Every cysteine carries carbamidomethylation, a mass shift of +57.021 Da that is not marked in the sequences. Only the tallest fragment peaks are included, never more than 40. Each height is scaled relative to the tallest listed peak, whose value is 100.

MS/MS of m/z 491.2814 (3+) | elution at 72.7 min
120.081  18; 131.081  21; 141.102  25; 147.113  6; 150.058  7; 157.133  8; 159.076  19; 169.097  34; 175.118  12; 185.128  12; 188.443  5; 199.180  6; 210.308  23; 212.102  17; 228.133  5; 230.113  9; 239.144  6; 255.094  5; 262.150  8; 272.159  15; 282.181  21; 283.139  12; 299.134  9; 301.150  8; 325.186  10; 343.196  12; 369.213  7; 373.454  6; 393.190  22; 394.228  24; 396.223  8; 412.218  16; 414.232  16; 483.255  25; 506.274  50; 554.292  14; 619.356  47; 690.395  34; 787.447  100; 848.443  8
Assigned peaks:
y1: 175.118
y2: 262.150
y3: 393.190
y4: 506.274
y5: 619.356
y6: 690.395
y7: 787.447
y7²⁺: 394.228
b2: 159.076
b3: 272.159
b4: 343.196
b5: 414.232
b4-H2O: 325.186
b5-H2O: 396.223
b6-H2O: 483.255
b7-H2O: 554.292
a2: 131.081
internal PA-CO: 141.102
internal AL-CO: 157.133
internal PA: 169.097
internal AL: 185.128
internal AAS-H2O: 212.102
internal AAS: 230.113
internal ALP: 282.181
internal AASA: 301.150
internal SALP: 369.213
Match: SALAASALPALIMSR [99%]
PTMs: none
Error: -0.3 ppm
Intensity explained: 81%
Cleavages seen: 11 of 14
Precursor neutral mass: 1470.822 Da
Order taken from the database: S1-A2, S6-L8

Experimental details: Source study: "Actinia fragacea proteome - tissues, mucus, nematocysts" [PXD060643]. organism=Actinia fragacea. Recorded for this sample: material: nematocysts; extract: SDT buffer protein extract, trypsin digest. Proteins were digested with trypsin. The measurements were made on Q Exactive HF.